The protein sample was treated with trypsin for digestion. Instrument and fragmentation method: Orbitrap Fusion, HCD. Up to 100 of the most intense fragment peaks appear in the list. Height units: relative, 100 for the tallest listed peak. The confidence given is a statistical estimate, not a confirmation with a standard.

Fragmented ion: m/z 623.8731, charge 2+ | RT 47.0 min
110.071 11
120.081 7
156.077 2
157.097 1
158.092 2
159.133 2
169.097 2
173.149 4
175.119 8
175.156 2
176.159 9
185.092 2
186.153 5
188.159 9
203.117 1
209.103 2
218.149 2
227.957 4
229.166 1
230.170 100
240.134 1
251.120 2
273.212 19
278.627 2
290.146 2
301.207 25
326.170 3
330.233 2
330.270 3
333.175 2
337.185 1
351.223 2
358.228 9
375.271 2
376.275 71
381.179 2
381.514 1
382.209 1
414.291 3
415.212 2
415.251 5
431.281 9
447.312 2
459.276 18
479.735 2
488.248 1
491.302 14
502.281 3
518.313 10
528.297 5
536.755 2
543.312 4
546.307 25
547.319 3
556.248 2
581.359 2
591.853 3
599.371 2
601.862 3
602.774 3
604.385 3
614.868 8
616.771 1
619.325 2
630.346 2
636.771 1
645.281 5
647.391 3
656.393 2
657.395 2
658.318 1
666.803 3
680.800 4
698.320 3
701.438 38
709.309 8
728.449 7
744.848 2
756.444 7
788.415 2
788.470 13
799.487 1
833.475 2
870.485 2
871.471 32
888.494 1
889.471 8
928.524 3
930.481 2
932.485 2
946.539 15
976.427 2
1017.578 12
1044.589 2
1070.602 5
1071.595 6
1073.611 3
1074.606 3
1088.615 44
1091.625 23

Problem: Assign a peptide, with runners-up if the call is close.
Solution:
- (+229.16)-AGTSPLDK(+229.16) (confidence 99%)

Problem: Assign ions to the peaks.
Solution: {"y1": 376.275, "y2": 491.302, "y3": 604.385, "y4": 701.438, "y4²⁺": 351.223, "y5": 788.470, "y7": 946.539, "b1": 301.207, "b2": 358.228, "b3": 459.276, "b4": 546.307, "b6": 756.444, "b7": 871.471, "y7-H2O": 928.524, "b4-H2O": 528.297, "a1": 273.212, "a2": 330.233, "a3": 431.281, "a4": 518.313, "a6": 728.449, "precursor-H2O²⁺": 614.868, "internal SP-CO": 157.097, "internal SP": 185.092, "internal PLD": 326.170, "whole tag": 230.170}